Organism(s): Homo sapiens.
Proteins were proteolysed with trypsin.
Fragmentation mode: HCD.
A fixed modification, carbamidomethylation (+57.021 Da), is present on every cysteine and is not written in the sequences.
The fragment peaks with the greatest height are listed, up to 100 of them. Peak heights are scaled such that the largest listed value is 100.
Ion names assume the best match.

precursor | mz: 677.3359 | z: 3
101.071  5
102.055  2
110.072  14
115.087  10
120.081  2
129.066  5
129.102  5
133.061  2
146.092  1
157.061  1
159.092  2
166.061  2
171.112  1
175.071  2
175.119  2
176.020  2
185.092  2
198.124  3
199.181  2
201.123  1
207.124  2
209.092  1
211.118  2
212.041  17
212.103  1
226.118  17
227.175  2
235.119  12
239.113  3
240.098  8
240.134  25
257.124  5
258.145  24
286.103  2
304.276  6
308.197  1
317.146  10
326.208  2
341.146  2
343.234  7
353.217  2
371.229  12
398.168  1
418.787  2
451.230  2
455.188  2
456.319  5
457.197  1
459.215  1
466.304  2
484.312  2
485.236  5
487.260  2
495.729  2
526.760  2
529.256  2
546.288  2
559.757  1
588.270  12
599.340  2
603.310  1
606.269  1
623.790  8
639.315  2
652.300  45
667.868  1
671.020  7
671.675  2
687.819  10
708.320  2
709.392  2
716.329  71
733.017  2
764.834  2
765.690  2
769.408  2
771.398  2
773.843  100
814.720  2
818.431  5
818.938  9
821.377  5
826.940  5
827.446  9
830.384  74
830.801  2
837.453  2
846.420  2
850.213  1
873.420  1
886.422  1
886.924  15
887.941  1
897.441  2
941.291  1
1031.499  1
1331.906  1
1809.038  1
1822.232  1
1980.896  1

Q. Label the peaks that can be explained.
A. y17^2 = 773.843, y18^2 = 830.384, y16^2 = 716.329, y14^2 = 652.300, b3-18 = 240.134, b3 = 258.145, y19^2 = 886.924, y12^2 = 588.270, b4 = 371.229, y5^2 = 317.146, y15^2 = 687.819, y13^2 = 623.790, a4 = 343.234, internal GA-28 = 101.071, internal GAGA = 257.124, a5 = 456.319, y18-18^2 = 821.377, internal GA = 129.066, internal LL = 227.175, y17-18^2 = 764.834, internal LL-28 = 199.181, b5-18 = 466.304, y1 = 175.119, b5 = 484.312, y9^2 = 495.729, b4-18 = 353.217, b10-18 = 837.453, b8-18 = 709.392, b6 = 599.340, y11^2 = 559.757, internal SL = 201.123

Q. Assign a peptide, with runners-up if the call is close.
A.
1) GSLLLDGAGAGGAGGSRPCSNR (99%)

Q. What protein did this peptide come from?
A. LIM domain-containing protein ajuba (AJUBA, Q96IF1), residues 140 to 161.

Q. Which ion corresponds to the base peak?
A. Ion y17^2 is the peak at m/z 773.843: the last 17 residues (DGAGAGGAGGSRPCSNR), charge 2+.

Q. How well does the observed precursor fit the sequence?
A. Against the calculated m/z of 677.3326, the error is +4.9 ppm.

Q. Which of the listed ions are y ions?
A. y1, y5, y9, y11, y12, y13, y14, y15, y16, y17, y18 and y19.